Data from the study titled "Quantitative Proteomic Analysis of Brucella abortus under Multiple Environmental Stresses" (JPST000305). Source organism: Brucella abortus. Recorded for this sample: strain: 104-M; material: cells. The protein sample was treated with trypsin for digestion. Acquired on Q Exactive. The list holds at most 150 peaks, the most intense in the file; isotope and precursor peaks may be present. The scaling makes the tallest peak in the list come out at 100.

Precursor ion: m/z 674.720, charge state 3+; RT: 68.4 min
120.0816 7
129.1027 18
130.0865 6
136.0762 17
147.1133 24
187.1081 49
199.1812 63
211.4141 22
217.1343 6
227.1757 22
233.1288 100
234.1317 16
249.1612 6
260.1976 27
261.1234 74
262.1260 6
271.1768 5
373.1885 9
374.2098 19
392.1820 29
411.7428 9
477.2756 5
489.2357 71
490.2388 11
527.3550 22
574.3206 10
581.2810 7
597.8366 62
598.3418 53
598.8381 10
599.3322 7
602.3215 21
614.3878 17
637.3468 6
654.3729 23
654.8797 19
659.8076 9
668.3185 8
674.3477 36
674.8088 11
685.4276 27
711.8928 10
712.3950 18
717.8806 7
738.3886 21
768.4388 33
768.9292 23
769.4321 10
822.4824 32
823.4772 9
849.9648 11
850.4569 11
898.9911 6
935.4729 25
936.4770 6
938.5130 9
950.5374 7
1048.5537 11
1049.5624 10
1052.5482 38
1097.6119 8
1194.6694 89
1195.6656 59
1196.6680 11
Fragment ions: 147.11 (y1+ +K), 260.20 (y2+ +L), 527.36 (y5+ +PAV), 614.39 (y6+ +S), 685.43 (y7+ +A), 822.48 (y8+ +H), 411.74 (y8++), 950.54 (y9+ +Q), 1097.61 (y10+ +F), 1194.67 (y11+ +P), 597.84 (y11++), 654.37 (y12++ +I), 711.89 (y13++ +D), 768.44 (y14++ +L), 849.96 (y15++ +Y), 599.33 (y16+++ +P), 227.18 (b2+ +IL), 938.51 (b17++), 129.10 (y1-H2O+), 130.09 (y1-NH3+), 199.18 (a2+), 233.13 (internal PY-CO), 261.12 (internal PY), 373.19 (internal PFQ), 374.21 (internal LPY), 392.18 (internal YLD), 489.24 (internal PYLD), 581.28 (internal PFQHA), 602.32 (internal PYLDI), 668.32 (internal PFQHAS), 120.08 (imm(F)), 136.08 (imm(Y)), 234.13 (internal PY-CO 13C), 262.13 (internal PY 13C), 490.24 (internal PYLD 13C), 598.34 (y11++ 13C), 598.84 (y11++ 13C2), 654.88 (y12++ 13C), 1195.67 (y11+ 13C), 1196.67 (y11+ 13C2)
What it could be:
1) ILPYLDIPFQHASPAVLK - 0.99
Chemical formula: C98H152N22O24
Calculated mass: 2021.1350 Da
Bonds covered: 14 of 17
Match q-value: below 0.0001
Protein's organism: Brucella abortus
Neutral mass: 2021.138 Da
Residues whose order the peaks leave open: P14-V16